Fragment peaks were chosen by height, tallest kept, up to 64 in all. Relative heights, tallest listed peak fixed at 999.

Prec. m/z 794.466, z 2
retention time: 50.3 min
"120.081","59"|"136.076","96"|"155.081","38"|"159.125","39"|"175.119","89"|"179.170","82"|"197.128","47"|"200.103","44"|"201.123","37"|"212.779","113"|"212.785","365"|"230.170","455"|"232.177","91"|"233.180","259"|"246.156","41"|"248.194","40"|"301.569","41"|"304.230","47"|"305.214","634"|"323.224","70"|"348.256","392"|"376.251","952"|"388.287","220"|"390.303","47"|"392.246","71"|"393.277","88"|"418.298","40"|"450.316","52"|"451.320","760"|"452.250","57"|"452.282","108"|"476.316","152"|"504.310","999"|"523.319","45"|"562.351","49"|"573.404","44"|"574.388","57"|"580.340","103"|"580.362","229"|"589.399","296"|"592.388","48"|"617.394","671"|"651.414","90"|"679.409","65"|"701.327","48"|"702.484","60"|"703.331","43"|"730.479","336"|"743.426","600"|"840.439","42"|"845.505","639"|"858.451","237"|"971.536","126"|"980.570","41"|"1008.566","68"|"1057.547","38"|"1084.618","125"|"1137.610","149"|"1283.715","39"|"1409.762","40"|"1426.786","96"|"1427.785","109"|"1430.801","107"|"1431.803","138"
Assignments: 136.076: imm. Y | 305.214: whole tag | 348.256: a1+ | 376.251: b1+ | 451.320: y1+ | 476.316: a2+ | 504.310: b2+ | 562.351: y2-H2O+ | 580.362: y2+ | 589.399: a3+ | 617.394: b3+ | 702.484: a4+ | 730.479: b4+ | 743.426: y3+ | 840.439: y4-H2O+ | 845.505: b5+ | 858.451: y4+ | 971.536: y5+ | 980.570: a6+ | 1008.566: b6+ | 1084.618: y6+ | 1137.610: b7+
Top hit: [TMTpro]-AQLLDYEK[TMTpro] - 99%
PTMs: a TMTpro tag on the N-terminus and a TMTpro tag on K8
Theoretical neutral mass: 1586.9165 Da
Intensity explained: 67%
Backbone bonds with an ion: 7 of 7
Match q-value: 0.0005
Protein match: Glutamyl aminopeptidase (Enpep, P50123)
Position in protein: 659-666
Precursor neutral mass: 1586.917 Da
Residues the ladder does not order: none

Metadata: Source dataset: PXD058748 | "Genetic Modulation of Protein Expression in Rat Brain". Sample from Rattus norvegicus. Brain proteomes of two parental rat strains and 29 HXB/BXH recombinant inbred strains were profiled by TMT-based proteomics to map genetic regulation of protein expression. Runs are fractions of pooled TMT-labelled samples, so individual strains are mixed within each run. Sample details: material: whole brain. Digestion of the proteins employed trypsin. Instrument: Orbitrap Fusion, HCD.